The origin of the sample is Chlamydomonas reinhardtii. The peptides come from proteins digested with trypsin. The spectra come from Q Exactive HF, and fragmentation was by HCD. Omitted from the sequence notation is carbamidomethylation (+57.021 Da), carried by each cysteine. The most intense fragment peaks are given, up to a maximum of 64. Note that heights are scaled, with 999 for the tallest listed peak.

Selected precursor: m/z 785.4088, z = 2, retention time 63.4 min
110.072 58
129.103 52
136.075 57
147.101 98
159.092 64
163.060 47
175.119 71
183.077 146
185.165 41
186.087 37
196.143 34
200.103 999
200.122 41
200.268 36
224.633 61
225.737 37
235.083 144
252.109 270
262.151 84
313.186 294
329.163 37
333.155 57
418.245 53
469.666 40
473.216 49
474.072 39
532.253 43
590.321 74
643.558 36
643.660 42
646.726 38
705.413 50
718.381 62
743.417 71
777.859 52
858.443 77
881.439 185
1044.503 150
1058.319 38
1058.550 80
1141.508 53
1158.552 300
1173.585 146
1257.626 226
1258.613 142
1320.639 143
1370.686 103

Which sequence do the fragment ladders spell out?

Precursor m/z 785.4088 at 2+ works out to 1568.803 Da neutral mass.

In the y series, reading runs from the C-terminus and begins at water plus a proton (19.018):
y1 175.119: +156.101 = R
y2 262.151: +87.032 = S
y ion 590.321: +328.170 = an unresolved gap
y ion 718.381: +128.060 = Q
y ion 881.439: +163.058 = Y
y ion 1044.503: +163.064 = Y
y ion 1158.552: +114.049 = N
y ion 1257.626: +99.074 = V
Whole peptide (MH+) minus the last y ion: 312.18 = maybe R + R

b ions read from the N-terminal end; the starting point is a proton (1.007):
b2 200.103: +199.096 = perhaps A + Q (order unknown)
b3 313.186: +113.083 = L/I

That gives (199.096 Da)LVNYYQ(328.170 Da)SR; these steps do not settle the rest. L stands for leucine or isoleucine, which have the same mass.

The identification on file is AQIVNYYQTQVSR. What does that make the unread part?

199.096: AQ, 199.096 by calculation
328.170: TQV, 328.175 by calculation
Calculated mass 1568.795 Da; observed 1568.803 Da.

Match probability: 0.99
Fragment matches:
200.103: b2
1158.552: y9
313.186: b3
1257.626: y10
881.439: y7
1044.503: y8
183.077: b2-NH3
1370.686: y11
262.151: y2
590.321: y5
175.119: y1
718.381: y6
136.075: imm. Y
1141.508: y9-NH3
Probable co-eluting peptide: NHFDSLDQVNNLR, 2+, precursor 786.38. Ions: b2 252.109, y6 743.417, y7 858.443, y9 1058.550, y10 1173.585